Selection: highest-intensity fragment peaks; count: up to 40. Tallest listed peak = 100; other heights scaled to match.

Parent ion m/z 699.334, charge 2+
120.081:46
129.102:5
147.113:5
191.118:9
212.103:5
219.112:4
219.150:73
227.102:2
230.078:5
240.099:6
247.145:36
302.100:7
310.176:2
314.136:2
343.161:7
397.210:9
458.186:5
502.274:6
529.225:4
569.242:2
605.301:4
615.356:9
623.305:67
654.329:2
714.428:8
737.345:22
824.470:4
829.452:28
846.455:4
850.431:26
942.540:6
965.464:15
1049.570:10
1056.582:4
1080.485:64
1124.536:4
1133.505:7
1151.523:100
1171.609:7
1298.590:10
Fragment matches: 147.113 -> y1; 310.176 -> y2; 397.210 -> y3; 623.305 -> y5; 737.345 -> y6; 850.431 -> y7; 965.464 -> y8; 1080.485 -> y9; 1151.523 -> y10; 1298.590 -> y11; 247.145 -> b2; 129.102 -> y1-H2O; 1133.505 -> y10-H2O; 219.150 -> a2; 191.118 -> int FA-CO; 212.103 -> int NP; 219.112 -> int FA; 227.102 -> int PE; 302.100 -> int AN(deam)D; 314.136 -> int PES; 343.161 -> int DLN; 458.186 -> int N(deam)DLN; 120.081 -> immonium F
Interpretation: VFAN(deam)DLNPESYK (0.99)
Mods: deamidation on N4
Elemental formula: C63H92N14O22
Intensity explained: 82%

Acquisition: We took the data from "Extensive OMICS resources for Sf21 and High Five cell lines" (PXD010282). Organisms in this study: Spodoptera frugiperda and Trichoplusia ni. Recorded for this sample: strain: High Five; material: cells; extract: tryptic peptides, high pH reversed-phase prefractionated; method: MaxQuant Andromeda peak list, HCD FTMS. Protease used: trypsin. The peak lists were processed by MaxQuant, which moves fragments of known charge to their 1+ m/z.